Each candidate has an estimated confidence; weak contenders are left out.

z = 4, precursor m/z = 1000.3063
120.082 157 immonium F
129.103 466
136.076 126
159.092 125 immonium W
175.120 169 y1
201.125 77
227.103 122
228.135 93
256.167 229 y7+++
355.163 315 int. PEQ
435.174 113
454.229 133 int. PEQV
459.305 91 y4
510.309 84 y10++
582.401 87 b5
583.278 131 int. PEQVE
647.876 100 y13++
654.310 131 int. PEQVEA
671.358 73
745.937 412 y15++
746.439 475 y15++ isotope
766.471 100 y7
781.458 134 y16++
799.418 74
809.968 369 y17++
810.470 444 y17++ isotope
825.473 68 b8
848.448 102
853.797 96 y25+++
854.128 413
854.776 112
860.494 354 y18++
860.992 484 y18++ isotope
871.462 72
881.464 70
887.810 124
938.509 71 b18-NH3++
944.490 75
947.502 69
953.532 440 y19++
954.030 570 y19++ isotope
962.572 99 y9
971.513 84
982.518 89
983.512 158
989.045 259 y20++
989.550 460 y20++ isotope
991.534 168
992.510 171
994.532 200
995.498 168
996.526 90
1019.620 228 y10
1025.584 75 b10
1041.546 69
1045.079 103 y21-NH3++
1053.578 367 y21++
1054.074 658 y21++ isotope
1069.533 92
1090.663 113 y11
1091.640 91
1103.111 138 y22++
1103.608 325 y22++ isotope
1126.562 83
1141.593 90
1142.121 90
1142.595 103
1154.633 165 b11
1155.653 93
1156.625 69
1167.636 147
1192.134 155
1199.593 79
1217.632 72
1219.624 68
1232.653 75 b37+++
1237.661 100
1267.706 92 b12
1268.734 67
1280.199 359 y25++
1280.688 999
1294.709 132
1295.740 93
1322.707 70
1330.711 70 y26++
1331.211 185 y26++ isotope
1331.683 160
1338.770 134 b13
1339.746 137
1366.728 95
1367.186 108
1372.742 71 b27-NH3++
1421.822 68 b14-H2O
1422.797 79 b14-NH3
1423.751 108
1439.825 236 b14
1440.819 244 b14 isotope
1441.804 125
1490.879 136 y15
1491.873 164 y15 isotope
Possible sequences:
* LKNLLGADSLELATPEQVEAWTGAPVGFAGPVGLHGVKR	90%
Modifications: none
Molecular formula: C181H289N49O53
Calculated monoisotopic mass: 3997.1425 Da
Matched intensity: 61%
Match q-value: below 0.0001
Source protein: Proline--tRNA ligase (proS, Q72CD8)
Residues: 304-342
Taxon: Nitratidesulfovibrio vulgaris
Stretches of unproven order: L1-L5, G6-D8, S9-L10, P15-Q17, P25-V26, G27-F28, P31-V32, G33-H35, G36-V37

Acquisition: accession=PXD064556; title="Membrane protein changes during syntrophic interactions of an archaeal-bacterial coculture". Species in the dataset: Nitratidesulfovibrio vulgaris str. Hildenborough and Methanococcus maripaludis S2. Recorded for this sample: material: whole cells; medium: CCMA medium, anaerobic, 37 °C; time: stationary phase. Digestion enzyme: trypsin. Measured on Orbitrap Exploris 480 (HCD).